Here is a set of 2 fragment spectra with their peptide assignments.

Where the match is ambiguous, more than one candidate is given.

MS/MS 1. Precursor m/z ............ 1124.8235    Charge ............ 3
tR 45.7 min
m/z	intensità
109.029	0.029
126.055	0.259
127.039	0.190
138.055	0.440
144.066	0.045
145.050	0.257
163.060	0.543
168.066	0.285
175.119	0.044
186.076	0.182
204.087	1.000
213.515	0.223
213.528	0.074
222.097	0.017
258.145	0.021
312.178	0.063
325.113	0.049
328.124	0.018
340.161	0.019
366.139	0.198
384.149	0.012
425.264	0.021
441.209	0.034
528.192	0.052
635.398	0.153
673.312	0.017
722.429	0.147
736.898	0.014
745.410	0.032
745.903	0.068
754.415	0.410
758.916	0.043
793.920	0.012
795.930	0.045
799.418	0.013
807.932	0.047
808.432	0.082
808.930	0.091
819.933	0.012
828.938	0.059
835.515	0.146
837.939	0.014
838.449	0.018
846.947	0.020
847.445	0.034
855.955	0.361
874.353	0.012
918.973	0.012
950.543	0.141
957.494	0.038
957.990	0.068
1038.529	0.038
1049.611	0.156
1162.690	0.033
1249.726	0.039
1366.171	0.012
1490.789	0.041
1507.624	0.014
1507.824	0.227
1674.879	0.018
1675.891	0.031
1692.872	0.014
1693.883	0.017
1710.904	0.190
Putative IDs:
- N(+1864.63)GSSIVDLSPLIHR	90%
Matched intensity: 65%
Backbone bonds with an ion: 10 of 13
Protein match: Cation-independent mannose-6-phosphate receptor (IGF2R, P11717)
Organism: Homo sapiens
Fragment ions:
ion	m/z
oxonium HexNAc fragment	138.055
oxonium HexNAc fragment	144.066
oxonium HexNAc-2H2O	168.066
y1	175.119
oxonium HexNAc-H2O	186.076
oxonium HexNAc	204.087
y2	312.178
b4-18	328.124
oxonium HexHexNAc	366.139
y3	425.264
b5-18	441.209
oxonium Hex2HexNAc	528.192
y5	635.398
b7	673.312
y6	722.429
Y0^2+	754.415
y7	835.515
Y1^2+	855.955
y8	950.543
Y2^2+	957.494
Y2^2+ isotope	957.990
Y3^2+	1038.529
y9	1049.611
y10	1162.690
y11	1249.726
Y0	1507.824
Y1	1710.904

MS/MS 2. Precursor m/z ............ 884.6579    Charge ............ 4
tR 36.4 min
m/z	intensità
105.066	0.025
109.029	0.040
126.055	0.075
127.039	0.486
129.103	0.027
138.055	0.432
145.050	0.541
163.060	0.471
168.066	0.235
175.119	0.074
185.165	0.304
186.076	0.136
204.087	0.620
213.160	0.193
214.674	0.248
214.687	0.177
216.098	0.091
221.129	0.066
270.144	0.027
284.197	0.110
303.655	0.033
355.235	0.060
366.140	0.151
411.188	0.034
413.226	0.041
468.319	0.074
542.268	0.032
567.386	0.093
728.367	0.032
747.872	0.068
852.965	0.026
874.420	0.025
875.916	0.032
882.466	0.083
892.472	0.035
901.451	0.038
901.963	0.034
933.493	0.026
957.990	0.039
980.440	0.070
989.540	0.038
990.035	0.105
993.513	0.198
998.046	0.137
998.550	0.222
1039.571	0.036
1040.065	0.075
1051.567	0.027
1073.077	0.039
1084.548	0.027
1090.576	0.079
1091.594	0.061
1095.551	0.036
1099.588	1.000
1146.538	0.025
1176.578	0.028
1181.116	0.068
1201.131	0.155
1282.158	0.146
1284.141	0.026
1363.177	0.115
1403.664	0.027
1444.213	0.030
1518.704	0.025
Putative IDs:
- LVALAVIDEKN(+1540.53)TSVEHTR	90%
Matched intensity: 55%
Backbone bonds with an ion: 8 of 17
Protein match: Protein disulfide-isomerase TMX3 (TMX3, Q96JJ7)
Organism: Homo sapiens
Fragment ions:
ion	m/z
oxonium HexNAc fragment	138.055
oxonium HexNAc-2H2O	168.066
y1	175.119
a2	185.165
oxonium HexNAc-H2O	186.076
oxonium HexNAc	204.087
b2	213.160
int(NT)	216.098
b3	284.197
int(VALA)	355.235
oxonium HexHexNAc	366.140
y3	413.226
b5	468.319
y4	542.268
b6	567.386
y6	728.367
Y0^2+	998.046
Y0^2+ isotope	998.550
Y1^2+	1099.588
Y2^2+	1201.131
Y3^2+	1282.158
Y4^2+	1363.177
Y5^2+	1444.213

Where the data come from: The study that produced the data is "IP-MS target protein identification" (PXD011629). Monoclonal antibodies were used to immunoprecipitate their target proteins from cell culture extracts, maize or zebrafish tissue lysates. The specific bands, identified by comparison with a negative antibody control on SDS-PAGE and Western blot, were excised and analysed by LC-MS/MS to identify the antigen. The sample: material: SDS-PAGE gel band of immunoprecipitate; treatment: immunoprecipitation with monoclonal antibody; extract: antibody pull-down, in-gel digest. Enzymatic digestion was performed using trypsin. The data were collected using HCD fragmentation.